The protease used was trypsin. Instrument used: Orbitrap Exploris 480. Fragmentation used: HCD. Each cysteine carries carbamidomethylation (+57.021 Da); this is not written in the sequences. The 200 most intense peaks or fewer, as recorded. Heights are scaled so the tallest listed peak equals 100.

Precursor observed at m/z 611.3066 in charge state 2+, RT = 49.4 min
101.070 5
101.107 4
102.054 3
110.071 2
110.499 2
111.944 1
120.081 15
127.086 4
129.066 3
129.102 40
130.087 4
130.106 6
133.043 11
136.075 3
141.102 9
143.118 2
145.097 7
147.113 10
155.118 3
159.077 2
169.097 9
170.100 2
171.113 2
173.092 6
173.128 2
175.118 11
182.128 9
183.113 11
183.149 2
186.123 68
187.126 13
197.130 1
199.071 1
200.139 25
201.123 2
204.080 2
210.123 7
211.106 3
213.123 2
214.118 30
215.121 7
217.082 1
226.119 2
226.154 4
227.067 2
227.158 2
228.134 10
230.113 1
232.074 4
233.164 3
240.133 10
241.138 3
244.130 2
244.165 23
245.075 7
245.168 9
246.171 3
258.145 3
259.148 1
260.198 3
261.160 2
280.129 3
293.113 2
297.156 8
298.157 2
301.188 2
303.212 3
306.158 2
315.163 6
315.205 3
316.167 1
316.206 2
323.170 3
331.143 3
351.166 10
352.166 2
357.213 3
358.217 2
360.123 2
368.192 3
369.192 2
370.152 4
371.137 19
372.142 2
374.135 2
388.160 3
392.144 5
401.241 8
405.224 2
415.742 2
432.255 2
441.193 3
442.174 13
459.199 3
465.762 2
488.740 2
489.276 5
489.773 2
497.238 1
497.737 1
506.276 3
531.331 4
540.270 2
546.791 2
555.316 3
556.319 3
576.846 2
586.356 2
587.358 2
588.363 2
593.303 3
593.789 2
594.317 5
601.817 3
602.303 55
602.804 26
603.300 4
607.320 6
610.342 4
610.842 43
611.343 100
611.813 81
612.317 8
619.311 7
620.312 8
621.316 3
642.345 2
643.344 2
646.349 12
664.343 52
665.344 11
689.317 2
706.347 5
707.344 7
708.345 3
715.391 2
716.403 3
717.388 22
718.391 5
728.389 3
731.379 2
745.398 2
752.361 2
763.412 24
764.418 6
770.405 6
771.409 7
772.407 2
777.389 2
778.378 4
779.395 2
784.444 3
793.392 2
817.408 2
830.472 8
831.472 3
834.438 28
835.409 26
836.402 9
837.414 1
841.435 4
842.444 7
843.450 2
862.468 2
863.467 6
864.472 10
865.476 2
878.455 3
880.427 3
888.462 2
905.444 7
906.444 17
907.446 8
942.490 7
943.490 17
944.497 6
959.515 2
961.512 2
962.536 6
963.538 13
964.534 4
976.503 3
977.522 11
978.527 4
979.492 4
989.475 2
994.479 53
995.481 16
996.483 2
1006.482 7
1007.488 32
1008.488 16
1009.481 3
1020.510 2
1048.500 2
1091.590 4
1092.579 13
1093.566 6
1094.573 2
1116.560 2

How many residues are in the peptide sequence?
11 amino acid residues.

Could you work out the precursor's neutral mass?
It is 1220.599 Da, since (m/z − 1.00728) × 2 gives that value.

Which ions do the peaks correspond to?
602.303 p-H2O(2+), 994.479 y9, 664.343 y6, 834.438 y8, 602.804 p-H2O(2+) iso1, 200.139 a2, 763.412 y7, 371.137 b3-NH3, 995.481 y9 iso1, 442.174 b4-NH3, 175.118 y1, 665.344 y6 iso1, 133.043 immonium C(cam), 228.134 b2, 210.123 b2-H2O, 607.320 y5, 764.418 y7 iso1, 101.070 a1, 370.152 b3-H2O, 603.300 p-H2O(2+) iso2, 211.106 b2-NH3, 506.276 y4, 388.160 b3, 331.143 int(VCA), 459.199 b4, 441.193 b4-H2O, 372.142 b3-NH3 iso1, 306.158 y2, 488.740 y9-H2O(2+), 996.483 y9 iso2, 405.224 y3, 745.398 y7-H2O, 497.737 y9(2+)

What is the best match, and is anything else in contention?
* QVCAVGTTVMR, probability 0.99
Probably co-isolated: KEVFEASLAPK [z=2] - 147.113 y1, 244.165 y2, 258.145 b2, 315.205 y3, 357.213 b3, 586.356 y6, 715.391 y7, 862.468 y8